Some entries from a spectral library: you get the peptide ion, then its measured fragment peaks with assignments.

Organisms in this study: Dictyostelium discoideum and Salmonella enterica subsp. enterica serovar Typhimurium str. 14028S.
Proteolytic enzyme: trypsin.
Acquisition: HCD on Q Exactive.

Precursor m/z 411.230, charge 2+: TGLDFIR
(110.071,6)
(113.071,5)
(119.049,4)
(120.080,67) imm(F)
(123.117,16)
(129.102,16)
(130.086,12)
(131.081,26) a2
(134.992,24)
(136.075,6)
(137.070,5)
(143.093,7)
(143.117,33)
(145.031,25)
(147.112,17)
(159.075,51) b2
(166.084,5)
(173.127,5)
(175.119,43) y1
(177.003,28)
(177.102,7)
(183.113,5)
(201.123,5)
(202.106,20)
(208.975,6)
(210.025,5)
(224.994,4)
(227.137,4)
(233.165,5)
(235.106,5) int(DF-CO)
(263.101,5) int(DF)
(271.175,6) y2-NH3
(288.201,7) y2
(327.077,13)
(435.269,71) y3
(448.769,5)
(550.295,100) y4
(578.236,6)
(663.380,47) y5
(720.399,73) y6
Reliability: 0.99